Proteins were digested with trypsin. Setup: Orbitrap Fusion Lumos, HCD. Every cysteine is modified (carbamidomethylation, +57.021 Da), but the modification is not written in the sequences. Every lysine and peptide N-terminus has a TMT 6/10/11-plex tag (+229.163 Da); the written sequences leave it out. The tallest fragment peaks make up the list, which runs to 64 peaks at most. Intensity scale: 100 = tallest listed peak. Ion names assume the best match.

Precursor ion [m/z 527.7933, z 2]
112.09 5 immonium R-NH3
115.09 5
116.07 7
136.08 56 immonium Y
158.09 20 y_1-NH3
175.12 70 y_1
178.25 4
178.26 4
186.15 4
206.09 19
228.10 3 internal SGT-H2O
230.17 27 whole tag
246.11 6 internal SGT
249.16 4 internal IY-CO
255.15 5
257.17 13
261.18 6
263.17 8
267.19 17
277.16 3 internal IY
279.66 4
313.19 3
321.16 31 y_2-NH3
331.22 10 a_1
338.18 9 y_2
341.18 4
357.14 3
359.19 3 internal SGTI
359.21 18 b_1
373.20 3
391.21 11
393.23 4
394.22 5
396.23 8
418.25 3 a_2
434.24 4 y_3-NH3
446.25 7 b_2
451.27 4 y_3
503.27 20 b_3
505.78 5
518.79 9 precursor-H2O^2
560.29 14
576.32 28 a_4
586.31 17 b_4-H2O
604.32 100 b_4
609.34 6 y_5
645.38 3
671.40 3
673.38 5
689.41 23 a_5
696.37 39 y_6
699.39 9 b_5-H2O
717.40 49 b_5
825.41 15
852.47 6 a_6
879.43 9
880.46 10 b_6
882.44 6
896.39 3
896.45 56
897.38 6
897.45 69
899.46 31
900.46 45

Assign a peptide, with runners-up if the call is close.
* ESGTIYR: secure

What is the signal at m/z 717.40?
m/z 717.40 is b_5: the first 5 residues (ESGTI), charge 1+.

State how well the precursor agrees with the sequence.
Expected m/z 527.7902; deviation +6.0 ppm.

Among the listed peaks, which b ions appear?
b1, b2, b3, b4, b5 and b6.

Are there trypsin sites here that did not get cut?
Zero.